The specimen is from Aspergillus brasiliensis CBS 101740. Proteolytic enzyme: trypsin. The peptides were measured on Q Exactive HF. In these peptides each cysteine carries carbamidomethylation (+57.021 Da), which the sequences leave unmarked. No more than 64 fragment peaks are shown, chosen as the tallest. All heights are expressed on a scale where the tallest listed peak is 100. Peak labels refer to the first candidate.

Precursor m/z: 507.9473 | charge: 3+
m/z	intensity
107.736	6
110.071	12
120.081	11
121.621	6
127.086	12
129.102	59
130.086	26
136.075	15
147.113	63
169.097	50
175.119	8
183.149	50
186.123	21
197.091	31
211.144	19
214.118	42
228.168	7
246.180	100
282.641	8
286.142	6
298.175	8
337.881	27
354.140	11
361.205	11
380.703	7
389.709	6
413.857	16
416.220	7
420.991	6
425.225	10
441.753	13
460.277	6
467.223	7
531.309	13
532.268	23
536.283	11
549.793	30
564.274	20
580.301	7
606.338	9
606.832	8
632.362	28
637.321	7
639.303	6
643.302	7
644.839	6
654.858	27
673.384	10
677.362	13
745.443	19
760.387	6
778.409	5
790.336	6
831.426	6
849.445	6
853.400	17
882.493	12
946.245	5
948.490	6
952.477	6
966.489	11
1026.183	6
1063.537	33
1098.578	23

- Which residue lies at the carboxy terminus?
  Lysine, symbol K.

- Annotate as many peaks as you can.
  110.07 [H immonium], 129.10 [y1-H2O], 130.09 [y1-NH3], 147.11 [y1], 183.15 [internal PL-CO], 186.12 [a2], 197.09 [b2-NH3], 211.14 [internal PL], 214.12 [b2], 228.17 [y2-H2O], 246.18 [y2], 298.18 [internal PLS], 354.14 [internal SEH], 361.21 [y3], 441.75 [y8++], 460.28 [y4], 467.22 [internal LSEH], 531.31 [y5], 549.79 [y10++], 564.27 [internal PLSEH], 606.34 [y11++], 632.36 [y6], 654.86 [y12++], 677.36 [internal PLSEHL], 745.44 [y7], 882.49 [y8], 1098.58 [y10]

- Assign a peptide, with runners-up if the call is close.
  VNPLSEHLTAVDVK
P(correct): 0.99

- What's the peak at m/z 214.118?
  m/z 214.118 represents b2, namely the first 2 residues (VN), charge 1+.

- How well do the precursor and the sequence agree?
  +0.1 ppm, based on a calculated m/z of 507.9472.